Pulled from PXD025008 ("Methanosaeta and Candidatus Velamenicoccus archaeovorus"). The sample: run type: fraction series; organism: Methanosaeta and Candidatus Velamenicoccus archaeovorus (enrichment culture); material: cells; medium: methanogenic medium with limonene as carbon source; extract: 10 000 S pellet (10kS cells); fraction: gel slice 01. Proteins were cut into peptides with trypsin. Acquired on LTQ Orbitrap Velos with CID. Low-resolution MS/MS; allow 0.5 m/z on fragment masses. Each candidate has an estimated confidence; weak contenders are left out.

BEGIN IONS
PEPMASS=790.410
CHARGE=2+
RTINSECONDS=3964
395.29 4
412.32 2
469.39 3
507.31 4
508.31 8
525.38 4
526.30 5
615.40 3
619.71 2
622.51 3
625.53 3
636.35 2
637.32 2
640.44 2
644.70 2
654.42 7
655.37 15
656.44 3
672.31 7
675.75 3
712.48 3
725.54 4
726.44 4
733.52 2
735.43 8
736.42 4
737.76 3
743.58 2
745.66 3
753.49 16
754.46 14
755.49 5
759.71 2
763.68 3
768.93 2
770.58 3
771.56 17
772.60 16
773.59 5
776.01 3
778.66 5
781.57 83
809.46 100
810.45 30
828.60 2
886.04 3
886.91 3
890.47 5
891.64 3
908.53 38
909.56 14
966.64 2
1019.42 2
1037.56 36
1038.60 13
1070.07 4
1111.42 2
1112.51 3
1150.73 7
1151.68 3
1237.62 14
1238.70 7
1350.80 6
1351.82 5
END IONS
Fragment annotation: 469.39 [y3 +FFR] | 712.48 [y5 +NE] | 809.46 [y6 +P] | 908.53 [y7 +V] | 1037.56 [y8 +E] | 1150.73 [y9 +L] | 1237.62 [y10 +S] | 1350.80 [y11 +I] | 672.31 [b6] | 771.56 [b7 +V] | 890.47 [y7-H2O] | 412.32 [b4-H2O] | 525.38 [b5-H2O] | 526.30 [b5-NH3] | 654.42 [b6-H2O] | 655.37 [b6-NH3] | 753.49 [b7-H2O] | 781.57 [p-H2O^2+] | 656.44 [b6-NH3 13C] | 810.45 [y6 13C] | 909.56 [y7 13C] | 1038.60 [y8 13C] | 1151.68 [y9 13C] | 1238.70 [y10 13C] | 1351.82 [y11 13C]
Peptide: QTISLEVPNEFFR
How sure: 99%
Alternative assignments: n/a
Mods: none
Intensity explained: 75%
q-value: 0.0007